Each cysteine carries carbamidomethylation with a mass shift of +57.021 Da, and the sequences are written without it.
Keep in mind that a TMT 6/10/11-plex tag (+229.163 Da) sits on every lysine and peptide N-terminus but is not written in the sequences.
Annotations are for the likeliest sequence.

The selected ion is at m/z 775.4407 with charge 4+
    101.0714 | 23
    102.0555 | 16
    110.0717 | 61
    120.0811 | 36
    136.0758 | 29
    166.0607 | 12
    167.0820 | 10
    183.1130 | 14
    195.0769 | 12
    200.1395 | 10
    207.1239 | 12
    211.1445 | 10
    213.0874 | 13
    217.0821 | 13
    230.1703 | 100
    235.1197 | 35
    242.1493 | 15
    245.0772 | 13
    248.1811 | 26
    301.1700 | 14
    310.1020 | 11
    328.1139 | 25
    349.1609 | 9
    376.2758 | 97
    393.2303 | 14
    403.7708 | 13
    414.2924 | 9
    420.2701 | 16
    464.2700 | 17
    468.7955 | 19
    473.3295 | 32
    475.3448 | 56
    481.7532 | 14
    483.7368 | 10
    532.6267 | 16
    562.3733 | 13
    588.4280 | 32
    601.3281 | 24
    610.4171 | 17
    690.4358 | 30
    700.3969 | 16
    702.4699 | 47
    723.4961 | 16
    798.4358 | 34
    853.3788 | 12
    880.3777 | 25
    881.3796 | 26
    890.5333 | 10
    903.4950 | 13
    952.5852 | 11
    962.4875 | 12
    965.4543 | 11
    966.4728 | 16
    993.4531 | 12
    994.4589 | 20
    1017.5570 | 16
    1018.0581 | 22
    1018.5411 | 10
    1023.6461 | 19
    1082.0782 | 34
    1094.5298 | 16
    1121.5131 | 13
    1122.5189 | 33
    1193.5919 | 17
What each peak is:
- cleaved tag, 230.1703
- y1, 376.2758
- immonium H, 110.0717
- y2, 475.3448
- y4, 702.4699
- immonium F, 120.0811
- int(PH), 235.1197
- b14++, 1082.0782
- b9++, 798.4358
- y3, 588.4280
- immonium Y, 136.0758
- b3, 601.3281
- b13++ M+1, 1018.0581
- y6++, 468.7955
- b2, 464.2700
- b9+++, 532.6267
- immonium E, 102.0555
- b13++, 1017.5570
- y5++, 420.2701
- b4, 700.3969
- b3++, 301.1700
- b1, 393.2303
- b6++, 481.7532
- int(DE-CO), 217.0821
- b11++, 903.4950
- int(DE), 245.0772
- b6, 962.4875
- int(PH-CO), 207.1239
- int(PL), 211.1445
- int(PHN), 349.1609
Peptide candidates:
  YAHVFDEFKPLVEEPHNLVK (prob. 0.99)
Molecular formula: C138[13C]12H227N30[15N]3O37; Monoisotopic mass: 3097.7209 Da; Precursor error: +4.1 ppm; Intensity explained: 60%; Cleavages seen: 14 of 19; Observed mass: 3097.734 Da; Residues whose order the peaks leave open: F5-D6, E7-K9, P10-L11, V12-E13

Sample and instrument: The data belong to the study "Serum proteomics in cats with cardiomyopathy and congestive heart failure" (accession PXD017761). Sample: Felis catus. The sample: material: serum. The digesting enzyme was trypsin. The instrument in this experiment was Q Exactive.